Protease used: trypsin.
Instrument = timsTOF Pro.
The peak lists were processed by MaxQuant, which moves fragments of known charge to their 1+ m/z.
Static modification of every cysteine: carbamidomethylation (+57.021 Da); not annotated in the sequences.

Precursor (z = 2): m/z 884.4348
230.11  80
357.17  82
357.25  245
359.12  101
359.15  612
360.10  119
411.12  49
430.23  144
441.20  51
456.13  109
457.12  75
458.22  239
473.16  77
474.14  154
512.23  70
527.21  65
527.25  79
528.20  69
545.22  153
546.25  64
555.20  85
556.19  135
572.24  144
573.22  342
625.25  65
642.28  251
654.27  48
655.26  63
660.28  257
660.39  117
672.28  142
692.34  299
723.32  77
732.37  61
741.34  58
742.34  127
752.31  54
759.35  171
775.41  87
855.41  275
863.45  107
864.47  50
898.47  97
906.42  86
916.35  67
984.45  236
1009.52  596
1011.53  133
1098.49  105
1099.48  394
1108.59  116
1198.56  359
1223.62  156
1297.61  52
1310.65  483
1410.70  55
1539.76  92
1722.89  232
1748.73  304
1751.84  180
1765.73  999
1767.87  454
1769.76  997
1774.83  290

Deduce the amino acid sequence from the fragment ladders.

Precursor neutral mass is 1766.855 Da (m/z 884.4348, charge state 2+).

y series | from C-terminus | start H2O + H+ (19.018):
y? 357.25: +338.23 = a gap that this step does not resolve
y? 660.39: +303.14 = possibly M(+15.99) + R (order not shown)
y? 775.41: +115.02 = D
y? 1009.52: +234.11 = possibly A + Y, or F + S, or H + P (order not shown)
y? 1108.59: +99.07 = V
y? 1223.62: +115.03 = D
y? 1310.65: +87.03 = S
Last y ion to whole peptide (MH+): 457.21 = a gap that this step does not resolve

Start at 1.007 (a proton) and follow the b series from the N-terminus:
b2 230.11: +229.10 = possibly Q + T (order not shown)
b3 359.15: +129.04 = E
b4 458.22: +99.07 = V
b6 660.28: +202.06 = possibly A + M, or D + S (order not shown)
b7 759.35: +99.07 = V
b8 906.42: +147.07 = F

Across the two ladders, b 906.42 to the complement of y 775.41: 87.04 = S

These singly charged ions give only part of the sequence: (229.10 Da)EVSDVFSD(303.14 Da)(338.23 Da).

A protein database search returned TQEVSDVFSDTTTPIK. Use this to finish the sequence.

229.10: TQ, 229.106 by calculation
303.14: TTT, 303.143 by calculation
338.23: PIK, 338.232 by calculation
Its calculated mass is 1766.857 Da, and the precursor gives 1766.855.

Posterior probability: 0.99
Marked peaks: 357.25 -> y3; 660.39 -> y6; 775.41 -> y7; 1009.52 -> y9; 1108.59 -> y10; 1223.62 -> y11; 1310.65 -> y12; 230.11 -> b2; 359.15 -> b3; 458.22 -> b4; 660.28 -> b6; 759.35 -> b7; 906.42 -> b8; 441.20 -> b4-17; 527.25 -> b5-18; 642.28 -> b6-18; 741.34 -> b7-18; 742.34 -> b7-17; 1767.87 -> precursor